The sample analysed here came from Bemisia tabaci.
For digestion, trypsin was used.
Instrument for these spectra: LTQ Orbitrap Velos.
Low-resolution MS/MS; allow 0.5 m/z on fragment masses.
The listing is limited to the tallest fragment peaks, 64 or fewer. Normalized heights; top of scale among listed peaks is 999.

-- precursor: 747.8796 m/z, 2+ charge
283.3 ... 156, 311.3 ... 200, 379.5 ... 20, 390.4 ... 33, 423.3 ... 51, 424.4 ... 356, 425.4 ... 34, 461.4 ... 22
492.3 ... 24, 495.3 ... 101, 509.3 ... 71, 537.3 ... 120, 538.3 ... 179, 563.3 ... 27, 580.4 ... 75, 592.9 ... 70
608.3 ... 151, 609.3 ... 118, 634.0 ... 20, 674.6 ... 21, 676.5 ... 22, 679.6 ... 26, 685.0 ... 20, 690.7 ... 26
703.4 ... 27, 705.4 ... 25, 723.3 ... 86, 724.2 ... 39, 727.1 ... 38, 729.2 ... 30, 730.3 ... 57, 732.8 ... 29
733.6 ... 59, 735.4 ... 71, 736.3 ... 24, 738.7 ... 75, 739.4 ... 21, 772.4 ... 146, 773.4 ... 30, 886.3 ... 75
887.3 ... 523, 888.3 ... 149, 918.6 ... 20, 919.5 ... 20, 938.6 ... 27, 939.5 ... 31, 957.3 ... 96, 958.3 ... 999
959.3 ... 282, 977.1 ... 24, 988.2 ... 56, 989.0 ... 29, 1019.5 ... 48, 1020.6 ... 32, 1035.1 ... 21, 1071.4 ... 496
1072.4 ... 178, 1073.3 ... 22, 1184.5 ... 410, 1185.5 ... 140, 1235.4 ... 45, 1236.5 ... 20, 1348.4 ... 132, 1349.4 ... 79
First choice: FYLLADYADYIK (0.99)
Molecular formula: C74H103N13O20
Mass error: +0.3 ppm
Share of listed intensity explained: 79%
Bonds covered: 10 of 11
Protein's organism: Bemisia tabaci
Annotated peaks:
283.3 ... 156 "a2+", 311.3 ... 200 "b2+", 379.5 ... 20 "none", 390.4 ... 33 "none", 423.3 ... 51 "y3+", 424.4 ... 356 "b3+", 425.4 ... 34 "b3+ 13C", 461.4 ... 22 "none"
492.3 ... 24 "none", 495.3 ... 101 "none", 509.3 ... 71 "a4+", 537.3 ... 120 "b4+", 538.3 ... 179 "y4+", 563.3 ... 27 "none", 580.4 ... 75 "a5+", 592.9 ... 70 "y10++"
608.3 ... 151 "b5+", 609.3 ... 118 "none", 634.0 ... 20 "none", 674.6 ... 21 "none", 676.5 ... 22 "none", 679.6 ... 26 "none", 685.0 ... 20 "none", 690.7 ... 26 "none"
703.4 ... 27 "none", 705.4 ... 25 "b6-H2O+", 723.3 ... 86 "b6+", 724.2 ... 39 "b6+ 13C", 727.1 ... 38 "none", 729.2 ... 30 "none", 730.3 ... 57 "none", 732.8 ... 29 "none"
733.6 ... 59 "none", 735.4 ... 71 "none", 736.3 ... 24 "none", 738.7 ... 75 "none", 739.4 ... 21 "none", 772.4 ... 146 "y6+", 773.4 ... 30 "y6+ 13C", 886.3 ... 75 "b7+"
887.3 ... 523 "y7+", 888.3 ... 149 "y7+ 13C", 918.6 ... 20 "none", 919.5 ... 20 "none", 938.6 ... 27 "none", 939.5 ... 31 "none", 957.3 ... 96 "b8+", 958.3 ... 999 "y8+"
959.3 ... 282 "y8+ 13C", 977.1 ... 24 "none", 988.2 ... 56 "none", 989.0 ... 29 "none", 1019.5 ... 48 "none", 1020.6 ... 32 "none", 1035.1 ... 21 "none", 1071.4 ... 496 "y9+"
1072.4 ... 178 "none", 1073.3 ... 22 "none", 1184.5 ... 410 "y10+", 1185.5 ... 140 "y10+ 13C", 1235.4 ... 45 "b10+", 1236.5 ... 20 "b10+ 13C", 1348.4 ... 132 "b11+", 1349.4 ... 79 "b11+ 13C"